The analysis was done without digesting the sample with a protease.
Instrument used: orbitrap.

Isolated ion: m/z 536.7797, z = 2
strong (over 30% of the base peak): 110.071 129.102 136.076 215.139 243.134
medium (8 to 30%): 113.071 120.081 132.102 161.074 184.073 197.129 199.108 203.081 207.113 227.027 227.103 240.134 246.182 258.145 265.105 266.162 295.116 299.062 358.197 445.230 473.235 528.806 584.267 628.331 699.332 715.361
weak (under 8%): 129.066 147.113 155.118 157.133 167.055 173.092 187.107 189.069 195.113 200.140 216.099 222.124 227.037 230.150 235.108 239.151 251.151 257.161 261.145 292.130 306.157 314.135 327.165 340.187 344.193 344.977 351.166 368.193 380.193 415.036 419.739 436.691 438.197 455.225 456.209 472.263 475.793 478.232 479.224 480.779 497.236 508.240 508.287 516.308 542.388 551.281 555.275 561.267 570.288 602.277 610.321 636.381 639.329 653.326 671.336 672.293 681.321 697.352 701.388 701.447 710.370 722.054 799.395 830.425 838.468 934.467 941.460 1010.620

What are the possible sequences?
LEEKQSPEL - 0.98

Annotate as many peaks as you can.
{"y1": 132.10, "a2": 215.14, "b2": 243.13, "y2": 261.15, "b5-NH3++": 306.16, "int. SPE": 314.14, "y3-H2O": 340.19, "int. KQS": 344.19, "y3": 358.20, "y4": 445.23, "int. EKQS": 473.24, "y5-H2O": 555.28, "b5-H2O": 610.32, "b5": 628.33, "b6-H2O": 697.35, "y6": 701.39, "b6": 715.36, "y7": 830.43, "b8": 941.46}

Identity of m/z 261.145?
What appears at m/z 261.145 is y2, namely the last 2 residues (EL), charge 1+.

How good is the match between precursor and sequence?
The computed m/z is 536.7797; the error is therefore 0.0 ppm.